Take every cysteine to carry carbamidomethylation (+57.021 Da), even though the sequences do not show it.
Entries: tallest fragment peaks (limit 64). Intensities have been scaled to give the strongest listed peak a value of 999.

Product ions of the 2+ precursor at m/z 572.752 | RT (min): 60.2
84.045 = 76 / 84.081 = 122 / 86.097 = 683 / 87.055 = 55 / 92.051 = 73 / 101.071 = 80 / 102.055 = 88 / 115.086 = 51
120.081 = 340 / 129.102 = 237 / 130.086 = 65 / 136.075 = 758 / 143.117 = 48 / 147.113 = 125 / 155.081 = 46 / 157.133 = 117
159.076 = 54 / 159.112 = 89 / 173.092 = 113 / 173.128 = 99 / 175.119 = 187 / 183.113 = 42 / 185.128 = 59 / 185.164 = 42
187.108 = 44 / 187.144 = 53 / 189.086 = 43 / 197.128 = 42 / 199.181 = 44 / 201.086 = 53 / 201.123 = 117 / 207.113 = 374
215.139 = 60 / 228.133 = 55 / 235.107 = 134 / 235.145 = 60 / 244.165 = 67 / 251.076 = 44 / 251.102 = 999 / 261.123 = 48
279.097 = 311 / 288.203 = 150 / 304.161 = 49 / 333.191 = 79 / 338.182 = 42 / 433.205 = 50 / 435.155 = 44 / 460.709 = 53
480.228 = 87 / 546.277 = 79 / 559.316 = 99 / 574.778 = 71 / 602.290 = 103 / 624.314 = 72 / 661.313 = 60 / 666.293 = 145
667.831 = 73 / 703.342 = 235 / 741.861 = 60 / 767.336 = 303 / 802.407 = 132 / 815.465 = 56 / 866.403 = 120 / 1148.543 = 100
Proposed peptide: DYVTGEM(ox)WK
Assignment confidence: firm, 99%
Explained intensity: 48%
Observed mass: 1143.489 Da
Residues the ladder does not order: D1-Y2, G5-E6
What each peak is: E-H2O immonium (84.045), K-NH3 immonium (84.081), E immonium (102.055), y1-H2O+ (129.102), y1-NH3+ (130.086), Y immonium (136.075), y1+ (147.113), a2+ (251.102), b2+ (279.097), y2+ (333.191), int(TGEM(ox)) (435.155), y3+ (480.228), y5-CH4SO+ (602.290), y5+ (666.293), y6-CH4SO+ (703.342), y6+ (767.336), y7-CH4SO+ (802.407), y7+ (866.403)

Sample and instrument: Recorded for this sample: organism: bacterioplankton community (unclassified bacteria); material: seawater, 0.2-3 µm filter fraction (free-living bacteria); setting: coastal North Sea, 1 m depth, spring phytoplankton bloom; time: sampling day 7; time of day: 9 pm (late); fraction: gel slice 19. The proteins were cleaved with trypsin. Precursors were fragmented using HCD; instrument: Q Exactive.